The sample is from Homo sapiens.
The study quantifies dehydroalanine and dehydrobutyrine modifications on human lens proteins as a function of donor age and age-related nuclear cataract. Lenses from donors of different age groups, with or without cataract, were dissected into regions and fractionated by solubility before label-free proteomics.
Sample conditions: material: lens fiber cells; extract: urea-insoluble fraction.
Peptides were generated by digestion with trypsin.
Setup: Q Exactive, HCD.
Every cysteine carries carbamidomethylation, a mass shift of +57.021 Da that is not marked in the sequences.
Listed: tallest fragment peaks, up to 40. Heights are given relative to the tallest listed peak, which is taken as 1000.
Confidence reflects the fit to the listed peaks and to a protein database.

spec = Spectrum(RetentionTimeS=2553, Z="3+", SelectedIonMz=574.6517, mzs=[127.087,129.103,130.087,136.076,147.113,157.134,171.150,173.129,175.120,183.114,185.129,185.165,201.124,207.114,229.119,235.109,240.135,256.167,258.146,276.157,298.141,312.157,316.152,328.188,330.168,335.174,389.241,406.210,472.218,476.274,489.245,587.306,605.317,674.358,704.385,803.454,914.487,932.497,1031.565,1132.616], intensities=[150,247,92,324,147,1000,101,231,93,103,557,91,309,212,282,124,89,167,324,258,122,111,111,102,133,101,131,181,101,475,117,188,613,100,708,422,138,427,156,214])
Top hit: ALAYK(carb)TVEVVESIEK (confidence 0.90)
PTMs: carbamylation on K5
Theoretical neutral mass: 1720.9247 Da
Precursor mass error: +5.0 ppm
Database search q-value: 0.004
From protein: Filensin (BFSP1, Q12934)
Organism: Homo sapiens
Observed mass: 1720.933 Da
Residues whose order the peaks leave open: A1-L2, Y4-K5
Fragment annotation: 129.10 [y1-H2O]; 130.09 [y1-NH3]; 136.08 [immonium Y]; 147.11 [y1]; 157.13 [a2]; 173.13 [int(TV-CO)]; 183.11 [int(TV-H2O)]; 185.13 [b2]; 201.12 [int(TV)]; 207.11 [int(AY-CO)]; 229.12 [int(VE)]; 235.11 [int(AY)]; 256.17 [b3]; 258.15 [y2-H2O]; 276.16 [y2]; 298.14 [int(VES-H2O)]; 312.16 [int(TVE-H2O)]; 316.15 [int(VES)]; 328.19 [int(VEV)]; 330.17 [int(TVE)]; 335.17 [int(YK(carb))]; 389.24 [y3]; 406.21 [int(AYK(carb))]; 476.27 [y4]; 587.31 [y5-H2O]; 605.32 [y5]; 674.36 [b6-NH3]; 704.39 [y6]; 803.45 [y7]; 914.49 [y8-H2O]; 932.50 [y8]; 1031.57 [y9]; 1132.62 [y10]